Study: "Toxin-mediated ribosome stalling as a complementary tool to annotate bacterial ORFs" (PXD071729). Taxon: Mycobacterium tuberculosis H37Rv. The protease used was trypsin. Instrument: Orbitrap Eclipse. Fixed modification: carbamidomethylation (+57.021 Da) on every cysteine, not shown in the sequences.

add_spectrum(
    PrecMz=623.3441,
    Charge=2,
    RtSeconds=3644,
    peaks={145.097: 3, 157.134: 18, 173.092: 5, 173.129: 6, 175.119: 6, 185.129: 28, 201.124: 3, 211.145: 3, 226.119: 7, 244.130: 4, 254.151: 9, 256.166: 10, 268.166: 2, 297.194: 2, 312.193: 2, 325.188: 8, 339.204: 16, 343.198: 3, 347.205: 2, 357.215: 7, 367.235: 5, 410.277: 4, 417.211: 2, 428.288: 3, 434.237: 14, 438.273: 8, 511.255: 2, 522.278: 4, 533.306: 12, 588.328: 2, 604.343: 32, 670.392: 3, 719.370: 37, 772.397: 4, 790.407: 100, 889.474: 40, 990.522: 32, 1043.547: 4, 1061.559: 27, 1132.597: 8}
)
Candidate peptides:
1) LAATVADAVSTAR (secure)
Modifications: none
Elemental formula: C52H92N16O19
Monoisotopic mass: 1244.6725 Da
Explained intensity: 91%
Bonds covered: 11 of 12
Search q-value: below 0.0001
Protein's organism: Mycobacterium tuberculosis
Precursor neutral mass: 1244.674 Da
Residues whose order the peaks leave open: T11-A12
Marked peaks: int. AT-CO = 145.097, a2+ = 157.134, int. AT = 173.092, int. TV-CO = 173.129, y1+ = 175.119, b2+ = 185.129, int. TV = 201.124, int. AAT-H2O = 226.119, int. AAT = 244.130, b3+ = 256.166, b4-H2O+ = 339.204, int. AATV = 343.198, y3+ = 347.205, b4+ = 357.215, y4-NH3+ = 417.211, y4+ = 434.237, b5-H2O+ = 438.273, y11-H2O++ = 522.278, y5+ = 533.306, y6+ = 604.343, y7+ = 719.370, y8-H2O+ = 772.397, y8+ = 790.407, y9+ = 889.474, y10+ = 990.522, y11-H2O+ = 1043.547, y11+ = 1061.559, y12+ = 1132.597